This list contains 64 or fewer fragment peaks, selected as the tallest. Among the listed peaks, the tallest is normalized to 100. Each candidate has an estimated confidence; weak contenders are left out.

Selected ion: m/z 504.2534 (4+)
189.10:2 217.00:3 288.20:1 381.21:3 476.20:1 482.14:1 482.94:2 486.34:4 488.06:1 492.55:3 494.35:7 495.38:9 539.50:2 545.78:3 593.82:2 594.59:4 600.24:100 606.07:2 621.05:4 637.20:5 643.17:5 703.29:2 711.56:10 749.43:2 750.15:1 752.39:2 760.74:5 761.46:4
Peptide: SEYHEQYLK(cam)DAVLSFK, probability 30%; SEYHEQYLKD(cam)AVLSFK, probability 15%; SEYH(cam)EQYLKDAVLSFK, probability 10%; (cam)-SEYHEQYLKDAVLSFK, probability 10%
Interpreted peaks (top candidate):
ion	m/z
b2	217.00
y3	381.21
y4	494.35
y14³⁺	600.24
y10²⁺	621.05
y15³⁺	643.17
b11²⁺	711.56
b12²⁺	760.74

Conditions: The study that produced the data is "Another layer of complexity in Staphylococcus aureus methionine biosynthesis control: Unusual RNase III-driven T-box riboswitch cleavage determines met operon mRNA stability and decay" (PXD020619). organism=Staphylococcus aureus subsp. aureus str. Newman. The sample: strain: Newman; material: cells; medium: chemically defined medium without methionine; treatment: methionine addition after methionine deprivation; dose: 10 mM methionine. Enzyme used for proteolysis: trypsin. Fragment tolerance: 0.5 m/z.